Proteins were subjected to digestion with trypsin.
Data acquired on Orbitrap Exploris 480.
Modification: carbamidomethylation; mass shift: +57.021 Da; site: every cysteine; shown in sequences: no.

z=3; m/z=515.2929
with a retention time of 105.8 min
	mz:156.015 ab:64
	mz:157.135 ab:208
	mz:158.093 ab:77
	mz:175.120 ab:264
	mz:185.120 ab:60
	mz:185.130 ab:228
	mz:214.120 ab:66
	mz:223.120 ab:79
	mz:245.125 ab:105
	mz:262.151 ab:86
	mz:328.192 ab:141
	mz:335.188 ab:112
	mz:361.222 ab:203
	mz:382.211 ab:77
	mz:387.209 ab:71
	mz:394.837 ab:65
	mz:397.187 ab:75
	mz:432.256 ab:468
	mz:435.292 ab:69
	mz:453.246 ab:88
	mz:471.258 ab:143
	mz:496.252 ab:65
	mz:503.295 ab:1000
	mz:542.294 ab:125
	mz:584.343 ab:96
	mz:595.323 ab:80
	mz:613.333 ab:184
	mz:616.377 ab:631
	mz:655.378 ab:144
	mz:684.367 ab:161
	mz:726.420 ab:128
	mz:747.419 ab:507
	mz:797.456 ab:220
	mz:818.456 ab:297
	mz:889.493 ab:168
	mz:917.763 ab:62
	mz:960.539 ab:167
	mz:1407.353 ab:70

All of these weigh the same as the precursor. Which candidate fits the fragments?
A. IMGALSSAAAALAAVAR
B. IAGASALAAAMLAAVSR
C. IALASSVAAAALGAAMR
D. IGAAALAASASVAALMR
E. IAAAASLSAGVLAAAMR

B, peptide IAGASALAAAMLAAVSR. Per candidate, the matched b and y ions number 1 for A, 16 for B, 2 for C, 6 for D and 2 for E.

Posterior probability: 99%
Peaks accounted for: 157.135 a2, 158.093 y1-NH3, 175.120 y1, 185.130 b2, 214.120 internal AAA, 245.125 y2-NH3, 262.151 y2, 361.222 y3, 382.211 b5-H2O, 387.209 internal AAML, 432.256 y4, 453.246 b6-H2O, 471.258 b6, 503.295 y5, 584.343 b7, 616.377 y6, 655.378 b8, 726.420 b9, 747.419 y7, 797.456 b10, 818.456 y8, 889.493 y9, 960.539 y10